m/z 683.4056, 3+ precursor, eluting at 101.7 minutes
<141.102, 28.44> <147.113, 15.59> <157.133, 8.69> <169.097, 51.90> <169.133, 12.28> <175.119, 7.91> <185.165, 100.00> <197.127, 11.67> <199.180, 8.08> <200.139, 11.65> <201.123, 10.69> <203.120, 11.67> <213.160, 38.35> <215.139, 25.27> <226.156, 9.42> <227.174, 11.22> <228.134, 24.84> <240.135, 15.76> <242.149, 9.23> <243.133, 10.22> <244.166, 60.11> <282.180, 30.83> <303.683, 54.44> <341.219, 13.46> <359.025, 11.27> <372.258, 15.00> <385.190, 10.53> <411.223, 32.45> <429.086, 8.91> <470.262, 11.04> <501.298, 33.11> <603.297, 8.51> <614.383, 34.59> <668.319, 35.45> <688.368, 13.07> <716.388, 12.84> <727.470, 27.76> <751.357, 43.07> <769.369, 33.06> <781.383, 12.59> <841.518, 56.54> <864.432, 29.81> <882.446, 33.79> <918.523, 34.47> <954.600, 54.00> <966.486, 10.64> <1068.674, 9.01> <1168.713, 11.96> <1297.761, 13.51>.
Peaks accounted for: 185.165 -> a2+, 244.166 -> y2+, 841.518 -> y7+, 954.600 -> y8+, 169.097 -> int(PA), 213.160 -> b2+, 668.319 -> int(PALEQE), 614.383 -> y5+, 918.523 -> y16++, 501.298 -> y4+, 411.223 -> int(PALE), 282.180 -> int(PAL), 141.102 -> int(PA-CO), 727.470 -> y6+, 215.139 -> int(TI), 228.134 -> int(LN), 147.113 -> y1+, 372.258 -> y3+, 1297.761 -> y11+, 341.219 -> int(ILN), 169.133 -> int(VP-CO), 1168.713 -> y10+, 197.127 -> int(VP), 200.139 -> int(LN-CO), 227.174 -> int(IL), 470.262 -> int(NLLE), 243.133 -> int(LE), 226.156 -> y2-H2O+, 242.149 -> y4-H2O++, 199.180 -> int(IL-CO)
Assignment: IVPALEQETILNLLEKPK
Probability correct: 99%
Mods: none | Chemical formula: C94H162N22O28 | Backbone bonds with an ion: 11 of 17 | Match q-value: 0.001 | Protein: Arginine--tRNA ligase (argS, Q8DRW2) | Position in protein: 14-31 | Species: Streptococcus mutans

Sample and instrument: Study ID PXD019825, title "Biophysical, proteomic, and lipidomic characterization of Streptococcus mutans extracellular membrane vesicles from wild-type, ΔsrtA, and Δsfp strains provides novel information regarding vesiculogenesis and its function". Sample source (organism): Streptococcus mutans serotype C. The sample: material: cytoplasmic membrane; medium: Terleckyj defined medium; genotype: wild type. enzyme=trypsin. Tandem mass spectra were obtained on Q Exactive HF.